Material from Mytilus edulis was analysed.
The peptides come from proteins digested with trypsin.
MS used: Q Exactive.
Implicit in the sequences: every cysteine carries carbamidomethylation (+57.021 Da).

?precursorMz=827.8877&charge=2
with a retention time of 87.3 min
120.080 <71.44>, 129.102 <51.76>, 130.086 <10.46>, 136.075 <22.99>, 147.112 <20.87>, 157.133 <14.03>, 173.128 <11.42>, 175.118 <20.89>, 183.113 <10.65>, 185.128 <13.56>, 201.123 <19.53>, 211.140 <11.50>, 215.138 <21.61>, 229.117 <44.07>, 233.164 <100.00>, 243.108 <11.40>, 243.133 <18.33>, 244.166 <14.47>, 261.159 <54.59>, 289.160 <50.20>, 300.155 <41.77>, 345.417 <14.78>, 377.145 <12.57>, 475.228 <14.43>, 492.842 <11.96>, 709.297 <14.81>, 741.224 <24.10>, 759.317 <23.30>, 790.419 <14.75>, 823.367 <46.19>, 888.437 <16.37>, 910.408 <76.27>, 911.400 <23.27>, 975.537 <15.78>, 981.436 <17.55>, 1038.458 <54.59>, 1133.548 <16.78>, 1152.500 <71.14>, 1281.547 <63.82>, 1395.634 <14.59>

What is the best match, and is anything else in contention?
FLLENGASSNFADNR (fairly high)

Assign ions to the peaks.
y1+: 175.118
y2+: 289.160
y4+: 475.228
y7+: 823.367
y8+: 910.408
y9+: 981.436
y10+: 1038.458
y11+: 1152.500
y12+: 1281.547
b2+: 261.159
a2+: 233.164
int. LE-CO: 215.138
int. NGA: 243.108
int. LE: 243.133
F immonium: 120.080

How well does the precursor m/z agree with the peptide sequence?
The calculated m/z equals 827.8946; accordingly, the error equals -8.4 ppm.

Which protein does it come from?
PARP (MEDL_31155, A0A8S3S6V7), residues 1759 to 1773.

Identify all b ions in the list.
b2.

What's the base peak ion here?
Identity of m/z 233.164: a2+ - the first 2 residues (FL), charge 1+, minus CO.